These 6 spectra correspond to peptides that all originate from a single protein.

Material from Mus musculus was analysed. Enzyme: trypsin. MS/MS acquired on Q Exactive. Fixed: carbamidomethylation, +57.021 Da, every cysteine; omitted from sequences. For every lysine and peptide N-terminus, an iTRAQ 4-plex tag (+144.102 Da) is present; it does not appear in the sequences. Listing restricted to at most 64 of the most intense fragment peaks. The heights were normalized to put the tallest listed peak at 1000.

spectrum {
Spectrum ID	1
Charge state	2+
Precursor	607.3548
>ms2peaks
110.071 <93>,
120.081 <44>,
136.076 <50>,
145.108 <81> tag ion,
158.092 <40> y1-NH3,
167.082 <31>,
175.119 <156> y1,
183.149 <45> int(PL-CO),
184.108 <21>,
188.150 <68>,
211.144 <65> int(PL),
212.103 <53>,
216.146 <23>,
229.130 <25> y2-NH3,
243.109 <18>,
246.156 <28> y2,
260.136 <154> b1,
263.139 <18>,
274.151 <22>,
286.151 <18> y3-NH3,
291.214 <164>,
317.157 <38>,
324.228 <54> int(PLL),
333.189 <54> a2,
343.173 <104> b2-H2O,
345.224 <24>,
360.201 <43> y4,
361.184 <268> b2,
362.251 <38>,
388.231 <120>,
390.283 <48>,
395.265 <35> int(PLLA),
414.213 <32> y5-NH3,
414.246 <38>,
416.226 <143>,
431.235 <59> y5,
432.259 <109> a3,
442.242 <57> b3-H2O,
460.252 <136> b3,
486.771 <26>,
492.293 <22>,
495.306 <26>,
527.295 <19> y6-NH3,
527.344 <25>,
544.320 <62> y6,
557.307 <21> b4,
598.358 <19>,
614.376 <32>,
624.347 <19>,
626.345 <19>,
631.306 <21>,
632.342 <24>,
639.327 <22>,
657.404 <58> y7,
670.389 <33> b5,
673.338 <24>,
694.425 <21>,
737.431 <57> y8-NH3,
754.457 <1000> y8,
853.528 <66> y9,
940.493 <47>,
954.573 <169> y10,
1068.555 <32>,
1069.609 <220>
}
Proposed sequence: DTVPLLAGGAR (99%)

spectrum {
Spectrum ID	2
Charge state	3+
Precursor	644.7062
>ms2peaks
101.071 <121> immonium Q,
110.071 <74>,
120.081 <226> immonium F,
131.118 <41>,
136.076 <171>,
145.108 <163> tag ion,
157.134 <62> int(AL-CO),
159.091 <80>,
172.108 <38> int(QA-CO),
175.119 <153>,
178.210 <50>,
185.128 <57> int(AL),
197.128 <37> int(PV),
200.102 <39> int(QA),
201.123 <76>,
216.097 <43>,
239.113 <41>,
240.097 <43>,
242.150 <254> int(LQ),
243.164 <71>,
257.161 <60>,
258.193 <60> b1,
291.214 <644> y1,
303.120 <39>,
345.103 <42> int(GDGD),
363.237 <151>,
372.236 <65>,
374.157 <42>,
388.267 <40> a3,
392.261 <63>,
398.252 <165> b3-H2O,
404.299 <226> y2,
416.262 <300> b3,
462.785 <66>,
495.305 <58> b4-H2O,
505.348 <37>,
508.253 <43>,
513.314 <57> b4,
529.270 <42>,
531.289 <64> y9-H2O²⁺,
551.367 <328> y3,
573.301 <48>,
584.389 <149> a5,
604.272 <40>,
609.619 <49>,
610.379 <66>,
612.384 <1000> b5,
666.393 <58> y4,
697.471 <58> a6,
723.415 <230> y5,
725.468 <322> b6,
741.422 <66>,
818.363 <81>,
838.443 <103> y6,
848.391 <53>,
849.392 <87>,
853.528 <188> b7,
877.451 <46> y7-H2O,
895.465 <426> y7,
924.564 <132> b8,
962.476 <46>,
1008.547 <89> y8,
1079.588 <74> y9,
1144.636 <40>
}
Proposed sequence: LGTPVLQALGDGDFIK (99%)

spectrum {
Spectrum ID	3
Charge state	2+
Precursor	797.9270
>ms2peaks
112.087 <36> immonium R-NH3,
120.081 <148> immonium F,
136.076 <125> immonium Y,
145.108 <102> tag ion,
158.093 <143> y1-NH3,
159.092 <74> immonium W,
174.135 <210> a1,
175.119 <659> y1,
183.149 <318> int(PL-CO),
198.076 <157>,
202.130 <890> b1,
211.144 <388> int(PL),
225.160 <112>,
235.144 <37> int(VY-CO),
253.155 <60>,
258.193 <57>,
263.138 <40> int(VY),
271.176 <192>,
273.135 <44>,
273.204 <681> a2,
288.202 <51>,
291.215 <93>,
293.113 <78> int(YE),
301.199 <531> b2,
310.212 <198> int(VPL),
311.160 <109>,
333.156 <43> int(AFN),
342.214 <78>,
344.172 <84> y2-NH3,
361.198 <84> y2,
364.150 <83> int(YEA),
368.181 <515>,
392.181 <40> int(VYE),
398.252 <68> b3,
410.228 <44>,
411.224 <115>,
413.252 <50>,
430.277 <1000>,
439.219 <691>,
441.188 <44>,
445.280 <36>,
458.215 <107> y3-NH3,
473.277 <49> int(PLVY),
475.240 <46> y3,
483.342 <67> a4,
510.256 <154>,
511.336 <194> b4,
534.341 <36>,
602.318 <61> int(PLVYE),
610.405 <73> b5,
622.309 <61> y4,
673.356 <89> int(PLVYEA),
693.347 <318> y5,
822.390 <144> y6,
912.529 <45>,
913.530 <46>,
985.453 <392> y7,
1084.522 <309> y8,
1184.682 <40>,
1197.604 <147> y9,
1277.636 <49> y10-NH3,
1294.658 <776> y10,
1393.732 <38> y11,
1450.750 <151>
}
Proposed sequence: GVPLVYEAFNWR (99%)

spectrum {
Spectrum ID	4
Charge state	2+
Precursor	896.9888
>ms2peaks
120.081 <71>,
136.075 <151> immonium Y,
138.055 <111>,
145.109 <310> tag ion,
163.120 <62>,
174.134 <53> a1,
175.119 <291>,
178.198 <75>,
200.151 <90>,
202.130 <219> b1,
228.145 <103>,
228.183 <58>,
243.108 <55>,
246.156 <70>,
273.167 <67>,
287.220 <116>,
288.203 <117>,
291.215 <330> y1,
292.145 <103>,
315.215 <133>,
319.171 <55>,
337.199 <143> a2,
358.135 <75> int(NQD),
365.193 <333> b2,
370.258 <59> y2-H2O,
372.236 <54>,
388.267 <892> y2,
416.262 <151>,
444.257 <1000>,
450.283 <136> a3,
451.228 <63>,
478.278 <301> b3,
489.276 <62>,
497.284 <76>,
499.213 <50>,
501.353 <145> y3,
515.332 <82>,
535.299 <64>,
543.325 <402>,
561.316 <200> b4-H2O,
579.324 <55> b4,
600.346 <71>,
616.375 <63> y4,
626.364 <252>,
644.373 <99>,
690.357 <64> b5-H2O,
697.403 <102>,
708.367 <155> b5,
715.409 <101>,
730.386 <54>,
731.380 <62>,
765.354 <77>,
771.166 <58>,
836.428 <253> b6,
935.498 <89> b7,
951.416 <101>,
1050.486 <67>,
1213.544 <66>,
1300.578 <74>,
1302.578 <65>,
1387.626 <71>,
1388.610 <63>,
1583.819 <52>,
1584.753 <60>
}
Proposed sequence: GYLTEQVNQDLPK (99%)

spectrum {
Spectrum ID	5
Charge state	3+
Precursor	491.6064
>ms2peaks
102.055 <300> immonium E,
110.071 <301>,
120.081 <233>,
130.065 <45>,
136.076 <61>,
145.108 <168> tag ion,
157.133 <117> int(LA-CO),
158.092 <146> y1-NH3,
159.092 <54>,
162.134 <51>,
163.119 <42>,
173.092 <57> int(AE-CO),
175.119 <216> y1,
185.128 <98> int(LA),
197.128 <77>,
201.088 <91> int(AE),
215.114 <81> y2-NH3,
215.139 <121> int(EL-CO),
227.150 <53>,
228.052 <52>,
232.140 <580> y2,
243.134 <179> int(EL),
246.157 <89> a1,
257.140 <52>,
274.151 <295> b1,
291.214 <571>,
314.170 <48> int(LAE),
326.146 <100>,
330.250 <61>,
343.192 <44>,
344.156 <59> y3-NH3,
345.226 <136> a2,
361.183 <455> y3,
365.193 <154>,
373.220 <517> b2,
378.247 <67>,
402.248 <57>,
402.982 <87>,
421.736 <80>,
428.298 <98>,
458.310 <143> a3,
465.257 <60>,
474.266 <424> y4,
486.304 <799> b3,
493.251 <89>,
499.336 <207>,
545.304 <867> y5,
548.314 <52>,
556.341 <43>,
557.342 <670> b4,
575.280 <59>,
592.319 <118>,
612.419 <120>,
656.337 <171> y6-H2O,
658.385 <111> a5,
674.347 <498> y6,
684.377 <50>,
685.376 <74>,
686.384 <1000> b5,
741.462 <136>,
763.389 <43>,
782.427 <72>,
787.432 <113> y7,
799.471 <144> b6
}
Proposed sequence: EVLAELEALEGR (99%)

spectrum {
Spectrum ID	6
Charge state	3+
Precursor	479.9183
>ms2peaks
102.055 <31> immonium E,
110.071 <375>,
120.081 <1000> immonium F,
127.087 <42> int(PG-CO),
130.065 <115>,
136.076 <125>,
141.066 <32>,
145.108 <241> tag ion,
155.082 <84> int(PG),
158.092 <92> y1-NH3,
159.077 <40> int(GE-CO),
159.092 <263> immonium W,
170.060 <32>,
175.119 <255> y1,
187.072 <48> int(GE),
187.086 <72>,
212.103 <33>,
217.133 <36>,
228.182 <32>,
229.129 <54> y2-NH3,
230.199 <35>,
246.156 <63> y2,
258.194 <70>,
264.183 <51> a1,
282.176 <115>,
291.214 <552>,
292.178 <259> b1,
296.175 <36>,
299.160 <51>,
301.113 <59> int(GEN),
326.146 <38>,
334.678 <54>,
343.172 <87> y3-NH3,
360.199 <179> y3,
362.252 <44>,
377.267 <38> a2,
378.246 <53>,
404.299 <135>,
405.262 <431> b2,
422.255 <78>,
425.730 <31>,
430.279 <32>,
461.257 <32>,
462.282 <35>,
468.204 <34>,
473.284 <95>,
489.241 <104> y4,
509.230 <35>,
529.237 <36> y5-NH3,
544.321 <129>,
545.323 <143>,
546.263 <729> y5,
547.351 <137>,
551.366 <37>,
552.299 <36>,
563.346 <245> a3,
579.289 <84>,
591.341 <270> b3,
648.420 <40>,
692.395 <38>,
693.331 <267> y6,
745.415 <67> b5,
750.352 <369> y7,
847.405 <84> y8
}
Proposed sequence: FLWPGFGENAR (99%)

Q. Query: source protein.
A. Phosphoenolpyruvate carboxykinase [GTP], mitochondrial (Pck2, Q8BH04).

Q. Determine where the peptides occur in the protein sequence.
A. DTVPLLAGGAR (118-128), LGTPVLQALGDGDFIK (194-209), GVPLVYEAFNWR (458-469), FLWPGFGENAR (543-553), GYLTEQVNQDLPK (612-624), EVLAELEALEGR (625-636).

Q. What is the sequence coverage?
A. The peptides cover 75 of the 640 residues, i.e. 12%.